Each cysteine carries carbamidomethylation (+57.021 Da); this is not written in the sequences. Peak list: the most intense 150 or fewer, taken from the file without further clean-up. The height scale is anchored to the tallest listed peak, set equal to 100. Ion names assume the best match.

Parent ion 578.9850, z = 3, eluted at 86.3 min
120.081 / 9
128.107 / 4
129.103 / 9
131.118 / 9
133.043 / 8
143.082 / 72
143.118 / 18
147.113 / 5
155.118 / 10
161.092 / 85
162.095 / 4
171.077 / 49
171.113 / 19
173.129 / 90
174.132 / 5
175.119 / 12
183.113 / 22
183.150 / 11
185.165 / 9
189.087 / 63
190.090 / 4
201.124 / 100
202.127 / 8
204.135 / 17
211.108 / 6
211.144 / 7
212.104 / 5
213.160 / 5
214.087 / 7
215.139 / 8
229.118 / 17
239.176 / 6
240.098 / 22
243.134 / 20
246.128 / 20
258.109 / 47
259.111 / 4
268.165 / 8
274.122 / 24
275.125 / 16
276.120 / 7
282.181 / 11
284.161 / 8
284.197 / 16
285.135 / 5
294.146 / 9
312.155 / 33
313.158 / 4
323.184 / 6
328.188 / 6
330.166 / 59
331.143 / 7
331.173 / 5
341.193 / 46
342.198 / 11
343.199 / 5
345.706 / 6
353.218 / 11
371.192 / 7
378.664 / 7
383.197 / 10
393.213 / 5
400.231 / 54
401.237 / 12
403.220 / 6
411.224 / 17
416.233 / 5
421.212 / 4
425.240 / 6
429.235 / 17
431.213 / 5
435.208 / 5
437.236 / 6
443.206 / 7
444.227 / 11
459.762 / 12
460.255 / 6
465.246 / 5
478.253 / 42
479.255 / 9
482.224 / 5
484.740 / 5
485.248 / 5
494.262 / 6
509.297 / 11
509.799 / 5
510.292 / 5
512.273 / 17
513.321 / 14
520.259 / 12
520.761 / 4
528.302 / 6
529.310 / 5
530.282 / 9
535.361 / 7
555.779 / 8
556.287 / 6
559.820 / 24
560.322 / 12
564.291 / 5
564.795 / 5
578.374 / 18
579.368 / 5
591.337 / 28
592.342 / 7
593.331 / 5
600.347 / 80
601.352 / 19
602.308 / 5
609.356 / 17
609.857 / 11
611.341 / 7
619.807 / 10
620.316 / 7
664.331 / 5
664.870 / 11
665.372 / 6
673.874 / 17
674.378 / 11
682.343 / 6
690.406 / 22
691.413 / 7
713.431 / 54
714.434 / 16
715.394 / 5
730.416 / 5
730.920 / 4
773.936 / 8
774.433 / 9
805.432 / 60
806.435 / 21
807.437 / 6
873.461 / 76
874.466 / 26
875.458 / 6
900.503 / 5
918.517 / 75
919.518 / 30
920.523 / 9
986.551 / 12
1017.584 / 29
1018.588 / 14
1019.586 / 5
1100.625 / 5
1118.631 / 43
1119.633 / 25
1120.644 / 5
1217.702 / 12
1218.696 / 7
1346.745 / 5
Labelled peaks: 147.11 [y1]; 204.14 [y2]; 341.19 [y3]; 478.25 [y4]; 591.34 [y5]; 690.41 [y6]; 345.71 [y6++]; 805.43 [y7]; 403.22 [y7++]; 918.52 [y8]; 459.76 [y8++]; 1017.58 [y9]; 509.30 [y9++]; 1118.63 [y10]; 559.82 [y10++]; 1217.70 [y11]; 609.36 [y11++]; 1346.75 [y12]; 673.87 [y12++]; 730.42 [y13++]; 773.94 [y14++]; 189.09 [b2]; 276.12 [b3]; 129.10 [y1-H2O]; 323.18 [y3-H2O]; 900.50 [y8-H2O]; 1100.63 [y10-H2O]; 600.35 [y11-H2O++]; 664.87 [y12-H2O++]; 171.08 [b2-H2O]; 258.11 [b3-H2O]; 371.19 [b4-H2O]; 161.09 [a2]; 173.13 [internal SL-CO]; 183.11 [internal SL-H2O]; 185.17 [internal VL-CO]; 201.12 [internal SL]; 211.11 [internal EV-H2O]; 213.16 [internal VL]; 215.14 [internal LE-CO]; 229.12 [internal EV]; 243.13 [internal LE]; 275.13 [internal HH]; 312.16 [internal SLE-H2O]; 328.19 [internal VLD]; 330.17 [internal SLE]; 429.24 [internal SLEV]; 431.21 [internal TSLE]; 465.25 [internal DVIH]; 162.10 [a2 iso1]; 174.13 [internal SL-CO iso1]; 190.09 [b2 iso1]; 202.13 [internal SL iso1]; 259.11 [b3-H2O iso1]; 313.16 [internal SLE-H2O iso1]; 331.17 [internal SLE iso1]; 342.20 [y3 iso1]; 343.20 [y3 iso2]; 479.26 [y4 iso1]; 509.80 [y9++ iso1]; 560.32 [y10++ iso1]; 592.34 [y5 iso1]; 609.86 [y11++ iso1]; 665.37 [y12-H2O++ iso1]; 674.38 [y12++ iso1]; 691.41 [y6 iso1]; 730.92 [y13++ iso1]; 774.43 [y14++ iso1]; 806.44 [y7 iso1]; 807.44 [y7 iso2]; 919.52 [y8 iso1]; 920.52 [y8 iso2]; 1018.59 [y9 iso1]; 1019.59 [y9 iso2]; 1119.63 [y10 iso1]; 1120.64 [y10 iso2]; 1218.70 [y11 iso1]
Proposed sequence: STSLEVTVLDVIHHGK [99%]
Mods: none; Precursor mass error: +1.1 ppm; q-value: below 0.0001; Source protein: Carboxynorspermidine/carboxyspermidine decarboxylase (Pden_2956, A1B696); Residues: 243-258
Further peaks fit a co-eluting peptide: GLICLSLPGAR, 2+, precursor 578.83. Ions: 171.11 [b2]; 175.12 [y1]; 284.20 [b3]; 400.23 [y4]; 444.23 [b4]; 713.43 [y7]; 873.46 [y8]; 986.55 [y9]

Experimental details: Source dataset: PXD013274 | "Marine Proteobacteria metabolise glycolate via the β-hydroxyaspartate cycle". This sample is of Paracoccus denitrificans PD1222 origin. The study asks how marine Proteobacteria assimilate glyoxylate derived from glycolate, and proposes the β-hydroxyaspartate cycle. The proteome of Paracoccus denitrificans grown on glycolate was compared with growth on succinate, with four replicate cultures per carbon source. Conditions of this sample: strain: PD1222; material: cells; time: mid-exponential phase; extract: SDS lysate, tryptic peptides (SP3). The digesting enzyme was trypsin. MS/MS acquired on Q Exactive.